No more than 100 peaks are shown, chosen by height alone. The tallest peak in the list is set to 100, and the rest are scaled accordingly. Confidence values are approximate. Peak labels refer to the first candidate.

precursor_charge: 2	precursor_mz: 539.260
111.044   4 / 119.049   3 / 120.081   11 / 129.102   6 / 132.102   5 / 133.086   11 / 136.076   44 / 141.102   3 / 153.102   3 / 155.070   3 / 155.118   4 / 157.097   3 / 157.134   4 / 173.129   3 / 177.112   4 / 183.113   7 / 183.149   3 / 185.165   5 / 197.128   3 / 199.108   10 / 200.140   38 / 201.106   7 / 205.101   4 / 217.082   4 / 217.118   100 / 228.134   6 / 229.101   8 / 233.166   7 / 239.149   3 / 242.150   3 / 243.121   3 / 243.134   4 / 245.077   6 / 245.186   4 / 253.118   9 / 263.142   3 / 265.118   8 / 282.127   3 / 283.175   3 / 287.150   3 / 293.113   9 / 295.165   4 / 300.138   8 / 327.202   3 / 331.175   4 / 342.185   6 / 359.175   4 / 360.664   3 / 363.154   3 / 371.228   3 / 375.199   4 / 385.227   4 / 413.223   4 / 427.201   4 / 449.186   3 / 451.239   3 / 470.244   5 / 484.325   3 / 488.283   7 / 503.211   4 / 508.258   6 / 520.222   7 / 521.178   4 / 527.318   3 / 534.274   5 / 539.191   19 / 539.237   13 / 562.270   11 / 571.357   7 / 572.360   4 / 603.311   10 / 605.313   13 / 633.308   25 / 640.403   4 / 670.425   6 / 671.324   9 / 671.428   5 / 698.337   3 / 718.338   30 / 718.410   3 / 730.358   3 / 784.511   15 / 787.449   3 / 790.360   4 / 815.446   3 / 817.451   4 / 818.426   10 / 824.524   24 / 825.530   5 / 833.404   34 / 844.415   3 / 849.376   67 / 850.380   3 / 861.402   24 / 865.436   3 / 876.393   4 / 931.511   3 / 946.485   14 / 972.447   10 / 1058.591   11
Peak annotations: 217.118 -> y2 | 300.138 -> b3 | 413.223 -> b4 | 470.244 -> b5 | 633.308 -> b6 | 730.358 -> b7 | 861.402 -> b8 | 199.108 -> y2-H2O | 427.201 -> y4-H2O | 282.127 -> b3-H2O | 141.102 -> a2 | 385.227 -> a4 | 605.313 -> a6 | 833.404 -> a8 | 342.185 -> int(PMI) | 449.186 -> int(GYPM) | 562.270 -> int(PMIGY) | 136.076 -> immonium Y
Putative IDs:
1. APMIGYPMPT 99%
Explained intensity: 34% | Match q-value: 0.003 | Protein match: Probable ATP-dependent RNA helicase DDX5 (DDX5, P17844) | Location: 601-610

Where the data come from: The sample was taken from Homo sapiens. Recorded for this sample: material: primary tumor tissue (large intestine); clinical group: mucinous adenocarcinoma; extract: HLA class I peptides (W6/32 immunoprecipitation). Note that the peptides were measured with no protease digestion. Acquired on Orbitrap Ascend.